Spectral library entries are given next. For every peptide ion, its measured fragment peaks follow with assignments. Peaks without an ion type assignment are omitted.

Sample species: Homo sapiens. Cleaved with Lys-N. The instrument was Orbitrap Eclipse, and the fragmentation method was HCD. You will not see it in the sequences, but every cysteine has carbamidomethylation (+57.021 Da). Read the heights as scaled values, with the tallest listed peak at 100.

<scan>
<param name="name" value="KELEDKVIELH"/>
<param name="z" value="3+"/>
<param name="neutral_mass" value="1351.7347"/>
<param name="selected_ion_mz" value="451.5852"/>
<peaks>
  <ion mz="156.076" intensity="100.0" annotation="y1"/>
  <ion mz="511.286" intensity="39.0" annotation="y4"/>
  <ion mz="269.160" intensity="25.5" annotation="y2"/>
  <ion mz="215.138" intensity="20.7" annotation="internal-EL-CO"/>
  <ion mz="398.201" intensity="17.0" annotation="y3"/>
  <ion mz="243.133" intensity="16.7" annotation="internal-EL"/>
  <ion mz="610.351" intensity="15.6" annotation="y5"/>
  <ion mz="615.297" intensity="14.7" annotation="b5"/>
  <ion mz="598.274" intensity="12.2" annotation="b5-NH3"/>
  <ion mz="743.391" intensity="12.0" annotation="b6"/>
  <ion mz="380.194" intensity="10.9" annotation="y3-H2O"/>
  <ion mz="241.119" intensity="9.5" annotation="b2-NH3"/>
  <ion mz="445.907" intensity="8.7" annotation="precursor-NH3^3"/>
  <ion mz="603.817" intensity="8.5" annotation="y10-H2O^2"/>
  <ion mz="612.826" intensity="7.1" annotation="y10^2"/>
  <ion mz="244.128" intensity="6.6" annotation="internal-DK"/>
  <ion mz="413.223" intensity="6.5" annotation="b7-NH3^2"/>
  <ion mz="371.229" intensity="5.9" annotation="b3"/>
  <ion mz="853.471" intensity="5.8" annotation="y7"/>
  <ion mz="500.275" intensity="5.3" annotation="b4"/>
  <ion mz="482.760" intensity="5.3" annotation="y8-H2O^2"/>
  <ion mz="185.164" intensity="5.0" annotation="internal-VI-CO"/>
  <ion mz="548.307" intensity="4.7" annotation="y9^2"/>
  <ion mz="842.469" intensity="4.3" annotation="b7"/>
  <ion mz="354.201" intensity="4.3" annotation="b3-NH3"/>
  <ion mz="482.258" intensity="4.1" annotation="b4-H2O"/>
  <ion mz="251.150" intensity="4.1" annotation="y2-H2O"/>
  <ion mz="483.243" intensity="4.0" annotation="b4-NH3"/>
  <ion mz="213.159" intensity="3.9" annotation="internal-VI"/>
  <ion mz="726.368" intensity="3.9" annotation="b6-NH3"/>
  <ion mz="258.144" intensity="3.5" annotation="b2"/>
</peaks>
</scan>
Certainty: secure

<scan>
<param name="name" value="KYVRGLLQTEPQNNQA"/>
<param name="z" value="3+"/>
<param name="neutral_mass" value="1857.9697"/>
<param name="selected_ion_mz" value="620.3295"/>
<peaks>
  <ion mz="594.837" intensity="100.0" annotation="b10^2"/>
  <ion mz="1188.675" intensity="82.3" annotation="b10"/>
  <ion mz="586.328" intensity="45.7" annotation="b10-NH3^2"/>
  <ion mz="479.796" intensity="34.7" annotation="b8^2"/>
  <ion mz="707.405" intensity="29.7" annotation="b12^2"/>
  <ion mz="521.315" intensity="28.6" annotation="b9-H2O^2"/>
  <ion mz="764.413" intensity="27.9" annotation="b13^2"/>
  <ion mz="585.832" intensity="26.2" annotation="b10-H2O^2"/>
  <ion mz="830.513" intensity="24.6" annotation="b7"/>
  <ion mz="136.075" intensity="22.9" annotation="Imm-Y"/>
  <ion mz="340.161" intensity="22.9" annotation="internal-PQN"/>
  <ion mz="643.363" intensity="22.8" annotation="b11^2"/>
  <ion mz="200.102" intensity="21.9" annotation="y2-H2O"/>
  <ion mz="201.086" intensity="20.5" annotation="y2-NH3"/>
  <ion mz="530.309" intensity="19.3" annotation="b9^2"/>
  <ion mz="218.113" intensity="16.4" annotation="y2"/>
  <ion mz="958.592" intensity="15.7" annotation="b8"/>
</peaks>
</scan>
Certainty: secure

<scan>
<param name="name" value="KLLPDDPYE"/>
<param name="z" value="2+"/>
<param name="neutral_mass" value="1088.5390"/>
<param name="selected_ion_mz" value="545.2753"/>
<peaks>
  <ion mz="682.378" intensity="100.0" annotation="b6"/>
  <ion mz="136.075" intensity="75.3" annotation="Imm-Y"/>
  <ion mz="148.060" intensity="56.2" annotation="y1"/>
  <ion mz="355.270" intensity="35.0" annotation="b3"/>
  <ion mz="408.174" intensity="22.0" annotation="y3"/>
  <ion mz="735.276" intensity="20.7" annotation="y6"/>
  <ion mz="337.259" intensity="20.7" annotation="b3-H2O"/>
  <ion mz="130.049" intensity="18.3" annotation="y1-H2O"/>
  <ion mz="664.357" intensity="14.7" annotation="b6-H2O"/>
  <ion mz="942.498" intensity="14.7" annotation="b8"/>
  <ion mz="328.113" intensity="14.2" annotation="internal-PDD"/>
  <ion mz="311.122" intensity="13.9" annotation="y2"/>
  <ion mz="779.435" intensity="11.4" annotation="b7"/>
  <ion mz="441.196" intensity="9.7" annotation="internal-LPDD"/>
  <ion mz="242.184" intensity="9.5" annotation="b2"/>
  <ion mz="588.225" intensity="9.0" annotation="internal-PDDPY"/>
  <ion mz="717.268" intensity="8.0" annotation="y6-H2O"/>
</peaks>
</scan>
Certainty: secure